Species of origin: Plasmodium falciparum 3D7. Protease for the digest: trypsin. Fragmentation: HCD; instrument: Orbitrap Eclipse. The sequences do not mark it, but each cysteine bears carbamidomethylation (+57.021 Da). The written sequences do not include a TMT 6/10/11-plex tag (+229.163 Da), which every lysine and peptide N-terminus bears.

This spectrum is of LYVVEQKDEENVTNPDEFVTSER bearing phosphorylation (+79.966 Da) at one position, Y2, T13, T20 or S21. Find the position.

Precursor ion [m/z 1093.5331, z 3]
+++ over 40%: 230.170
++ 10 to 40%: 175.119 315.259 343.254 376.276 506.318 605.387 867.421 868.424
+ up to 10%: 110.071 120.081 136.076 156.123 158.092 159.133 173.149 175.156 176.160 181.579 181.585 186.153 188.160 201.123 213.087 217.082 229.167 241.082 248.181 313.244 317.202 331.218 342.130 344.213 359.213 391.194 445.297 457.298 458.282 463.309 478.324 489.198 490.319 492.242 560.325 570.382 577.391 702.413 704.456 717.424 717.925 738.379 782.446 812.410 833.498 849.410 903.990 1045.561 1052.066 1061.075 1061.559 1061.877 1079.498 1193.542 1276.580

y6 at 738.379, y7 at 867.421 and y9 at 1079.498 can be matched with the modification on T13, but not with it on T20. Evidence: y6 at 738.379, y7 at 867.421 and y9 at 1079.498. Fits T13. Does not fit S21. When tested against b2 at 506.318, b3 at 605.387 and b4 at 704.456, the placement at T13 holds and the placement at Y2 does not. Localized to T13: LYVVEQKDEENVT(ph)NPDEFVTSER.

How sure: near certain
Labelled peaks: 230.170 intact tag, 343.254 b1, 506.318 b2, 315.259 a1, 175.119 y1, 605.387 b3, 868.424 y7 isotope, 867.421 y7, 136.076 immonium Y, 1079.498 y9, 120.081 immonium F, 704.456 b4, 717.925 b8++ isotope, 342.130 int. PDE, 833.498 b5, 738.379 y6, 478.324 a2, 492.242 y4, 849.410 y7-H2O, 1193.542 y10, 577.391 a3, 717.424 b8++, 391.194 y3, 1276.580 y11-H3PO4, 158.092 y1-NH3, 489.198 int. PDEF